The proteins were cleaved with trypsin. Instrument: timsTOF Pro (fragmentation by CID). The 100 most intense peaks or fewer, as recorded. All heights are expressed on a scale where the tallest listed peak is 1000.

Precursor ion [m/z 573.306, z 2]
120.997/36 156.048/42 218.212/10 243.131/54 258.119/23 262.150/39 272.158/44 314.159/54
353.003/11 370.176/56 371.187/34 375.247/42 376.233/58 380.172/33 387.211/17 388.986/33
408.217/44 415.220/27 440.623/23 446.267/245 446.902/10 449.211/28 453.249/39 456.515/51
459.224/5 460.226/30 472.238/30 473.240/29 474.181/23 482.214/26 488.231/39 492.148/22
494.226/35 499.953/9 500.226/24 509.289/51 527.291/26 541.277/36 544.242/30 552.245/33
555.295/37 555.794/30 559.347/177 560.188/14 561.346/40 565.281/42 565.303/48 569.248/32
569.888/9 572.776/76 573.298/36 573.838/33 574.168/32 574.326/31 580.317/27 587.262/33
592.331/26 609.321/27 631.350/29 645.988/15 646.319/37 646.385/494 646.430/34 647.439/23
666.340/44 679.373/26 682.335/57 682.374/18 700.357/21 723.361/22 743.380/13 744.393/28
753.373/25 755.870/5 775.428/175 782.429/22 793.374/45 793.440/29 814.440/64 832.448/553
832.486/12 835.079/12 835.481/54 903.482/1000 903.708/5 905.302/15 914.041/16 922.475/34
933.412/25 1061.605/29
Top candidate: unassigned
Neutral mass: 1144.597 Da